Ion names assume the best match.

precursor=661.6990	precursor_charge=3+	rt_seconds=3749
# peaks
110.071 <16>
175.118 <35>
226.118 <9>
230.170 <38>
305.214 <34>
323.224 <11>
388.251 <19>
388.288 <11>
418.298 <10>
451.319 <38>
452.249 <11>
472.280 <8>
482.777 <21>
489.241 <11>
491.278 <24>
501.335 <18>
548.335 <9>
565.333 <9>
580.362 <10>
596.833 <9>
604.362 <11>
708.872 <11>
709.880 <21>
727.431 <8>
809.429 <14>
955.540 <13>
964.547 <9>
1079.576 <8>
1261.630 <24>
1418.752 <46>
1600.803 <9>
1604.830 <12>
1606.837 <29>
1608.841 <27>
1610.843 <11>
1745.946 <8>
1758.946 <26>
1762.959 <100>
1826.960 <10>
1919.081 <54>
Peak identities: 1418.752 y9, 175.118 y1, 305.214 tag ion, 1261.630 b8, 709.880 y9^2+, 482.777 y5^2+, 501.335 b2-CH4SO, 955.540 b6-CH4SO, 452.249 b1, 964.547 y5, 565.333 b2, 596.833 y7^2+, 727.431 b4-CH4SO, 1079.576 y6
Suggested sequence: (tmtpro)-M(ox)LPEIDQNK(tmtpro)DR (secure)
Modifications: a TMTpro tag on the N-terminus, oxidation on M1 and a TMTpro tag on K9 | Elemental formula: C72[13C]14H145N19[15N]4O27S | Calculated monoisotopic mass: 1982.0752 Da | Precursor mass error: -0.0 ppm | Share of listed intensity explained: 33% | Cleavages seen: 7 of 10 | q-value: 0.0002 | Taxon: Mus musculus | Precursor neutral mass: 1982.075 Da

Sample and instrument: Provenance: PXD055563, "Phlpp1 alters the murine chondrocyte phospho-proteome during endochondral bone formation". Source organism: Mus musculus. The sample: material: chondrocytes; extract: total protein (unenriched); fraction: 02. enzyme=trypsin. The measurements were made on Orbitrap Fusion Lumos.